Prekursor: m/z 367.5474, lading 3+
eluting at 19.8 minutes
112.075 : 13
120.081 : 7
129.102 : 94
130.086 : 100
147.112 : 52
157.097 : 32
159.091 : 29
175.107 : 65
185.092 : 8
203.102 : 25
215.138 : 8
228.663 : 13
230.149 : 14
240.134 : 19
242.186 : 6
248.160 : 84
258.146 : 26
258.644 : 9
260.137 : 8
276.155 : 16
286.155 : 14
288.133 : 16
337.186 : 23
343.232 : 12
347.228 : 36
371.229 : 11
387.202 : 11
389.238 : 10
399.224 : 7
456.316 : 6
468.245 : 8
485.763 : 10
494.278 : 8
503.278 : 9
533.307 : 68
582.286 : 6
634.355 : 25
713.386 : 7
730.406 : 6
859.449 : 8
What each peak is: y1 +K = 147.112; y2 +E = 276.155; y3 +L = 389.238; y4 +N = 503.278; y6 +IN = 730.406; y7 +E = 859.449; y8(2+) +K = 494.278; b2 +IK = 242.186; b3 +E = 371.229; y1-H2O = 129.102; y1-NH3 = 130.086; y2-H2O = 258.146; y6-NH3 = 713.386; y8-NH3(2+) = 485.763; a3 = 343.232
Proposed peptide: IKEINNLEK, 99%
Modifications: none; Molecular formula: C48H85N13O16; Mass error: -3.0 ppm; Bond coverage: 7 of 8; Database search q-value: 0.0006

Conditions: The peptides come from proteins digested with trypsin. Fragment spectra were generated by HCD and measured on Orbitrap Exploris 480.